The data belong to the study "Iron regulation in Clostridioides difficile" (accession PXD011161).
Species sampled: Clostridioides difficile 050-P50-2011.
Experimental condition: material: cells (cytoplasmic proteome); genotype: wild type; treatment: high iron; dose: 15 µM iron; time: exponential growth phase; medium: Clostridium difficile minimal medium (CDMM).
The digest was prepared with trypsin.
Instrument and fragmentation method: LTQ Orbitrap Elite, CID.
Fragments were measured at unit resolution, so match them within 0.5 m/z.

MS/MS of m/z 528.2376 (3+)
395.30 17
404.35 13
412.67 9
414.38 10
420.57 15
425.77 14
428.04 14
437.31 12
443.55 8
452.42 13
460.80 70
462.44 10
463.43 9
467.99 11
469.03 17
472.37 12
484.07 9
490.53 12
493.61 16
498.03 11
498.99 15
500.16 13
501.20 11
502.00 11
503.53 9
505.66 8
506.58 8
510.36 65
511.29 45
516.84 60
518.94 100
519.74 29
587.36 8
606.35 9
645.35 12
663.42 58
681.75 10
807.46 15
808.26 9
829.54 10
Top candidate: M(ox)ENSNTNLGSESVGK
Reliability: 90%
Could also be: -
Molecular formula: C61H103N19O28S | Explained intensity: 20% | Precursor neutral mass: 1581.691 Da | Order not fixed by the main ion series: M1-N7, S10-K15
Annotated peaks: b8(2+) 460.80, y7 663.42, b7 807.46, b7(2+) 404.35, y6 606.35